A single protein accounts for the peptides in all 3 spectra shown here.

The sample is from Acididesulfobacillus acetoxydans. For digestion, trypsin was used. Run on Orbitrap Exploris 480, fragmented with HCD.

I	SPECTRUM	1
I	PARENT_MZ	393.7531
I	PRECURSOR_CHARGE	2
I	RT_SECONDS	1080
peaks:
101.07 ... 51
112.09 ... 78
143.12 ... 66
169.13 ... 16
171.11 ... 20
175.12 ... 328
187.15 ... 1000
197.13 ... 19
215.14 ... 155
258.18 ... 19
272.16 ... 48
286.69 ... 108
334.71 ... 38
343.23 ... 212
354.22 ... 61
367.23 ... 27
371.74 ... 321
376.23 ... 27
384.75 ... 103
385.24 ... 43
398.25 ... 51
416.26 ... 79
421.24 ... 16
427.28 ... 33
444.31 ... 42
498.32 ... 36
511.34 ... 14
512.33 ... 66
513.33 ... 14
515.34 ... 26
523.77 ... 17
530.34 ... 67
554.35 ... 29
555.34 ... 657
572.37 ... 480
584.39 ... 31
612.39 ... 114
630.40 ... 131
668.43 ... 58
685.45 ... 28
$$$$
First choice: TLGALRR, firm
Identified fragments: immonium R-NH3 (112.09) | int(LG-CO) (143.12) | int(LG) (171.11) | y1 (175.12) | a2 (187.15) | b2-H2O (197.13) | b2 (215.14) | y4²⁺ (258.18) | b3 (272.16) | y5²⁺ (286.69) | y6-NH3²⁺ (334.71) | y6²⁺ (343.23) | p-H2O²⁺ (384.75) | p-NH3²⁺ (385.24) | int(GALR) (398.25) | y3-NH3 (427.28) | y3 (444.31) | y4-NH3 (498.32) | y4 (515.34) | y5-NH3 (555.34) | y5 (572.37) | a6 (584.39) | b6 (612.39) | y6-NH3 (668.43) | y6 (685.45)

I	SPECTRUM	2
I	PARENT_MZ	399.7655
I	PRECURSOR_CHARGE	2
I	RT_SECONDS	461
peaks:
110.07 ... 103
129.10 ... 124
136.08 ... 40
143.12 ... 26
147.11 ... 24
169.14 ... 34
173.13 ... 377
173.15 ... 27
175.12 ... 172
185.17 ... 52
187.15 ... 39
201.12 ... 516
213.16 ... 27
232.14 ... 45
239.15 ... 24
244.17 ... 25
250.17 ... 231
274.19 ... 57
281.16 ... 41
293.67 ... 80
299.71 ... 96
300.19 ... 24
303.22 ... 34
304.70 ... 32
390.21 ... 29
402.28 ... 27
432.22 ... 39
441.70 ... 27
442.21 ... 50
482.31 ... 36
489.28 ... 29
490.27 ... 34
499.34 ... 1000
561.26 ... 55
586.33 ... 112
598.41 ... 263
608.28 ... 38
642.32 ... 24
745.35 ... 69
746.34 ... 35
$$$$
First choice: SLVPVKR, firm
Identified fragments: a2 (173.13) | y1 (175.12) | int(LV-CO) (185.17) | b2 (201.12) | int(LV) (213.16) | y4²⁺ (250.17) | y5²⁺ (299.71) | b3 (300.19) | y2 (303.22) | y3 (402.28) | y4-NH3 (482.31) | y4 (499.34) | y5 (598.41)

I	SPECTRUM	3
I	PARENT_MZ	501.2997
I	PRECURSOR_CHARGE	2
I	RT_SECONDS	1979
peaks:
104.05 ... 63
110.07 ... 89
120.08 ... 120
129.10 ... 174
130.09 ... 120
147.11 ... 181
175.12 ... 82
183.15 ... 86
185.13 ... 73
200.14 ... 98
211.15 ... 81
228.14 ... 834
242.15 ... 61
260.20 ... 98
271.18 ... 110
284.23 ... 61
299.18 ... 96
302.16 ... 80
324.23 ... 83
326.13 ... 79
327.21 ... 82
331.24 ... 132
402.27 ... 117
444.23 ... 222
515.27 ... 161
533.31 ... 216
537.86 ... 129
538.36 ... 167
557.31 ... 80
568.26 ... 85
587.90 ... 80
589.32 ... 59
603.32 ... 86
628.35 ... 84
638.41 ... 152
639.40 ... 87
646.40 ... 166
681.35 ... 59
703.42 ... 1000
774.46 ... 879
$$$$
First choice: GGLAGLMAAIK, firm
Identified fragments: immonium M (104.05) | y1-H2O (129.10) | y1-NH3 (130.09) | y1 (147.11) | int(LA) (185.13) | a3 (200.14) | b3 (228.14) | int(GLA) (242.15) | y2 (260.20) | a4 (271.18) | b4 (299.18) | int(GLM) (302.16) | y3 (331.24) | y4 (402.27) | y5 (533.31) | y6 (646.40) | y7 (703.42) | y8 (774.46)

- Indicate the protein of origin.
  succinate dehydrogenase (DEACI_2530, A0A8S0X5Q6).

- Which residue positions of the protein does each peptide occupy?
  GGLAGLMAAIK (9-19), SLVPVKR (31-37), TLGALRR (516-522).

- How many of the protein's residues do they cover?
  Of 577 residues, they cover 25 (4%).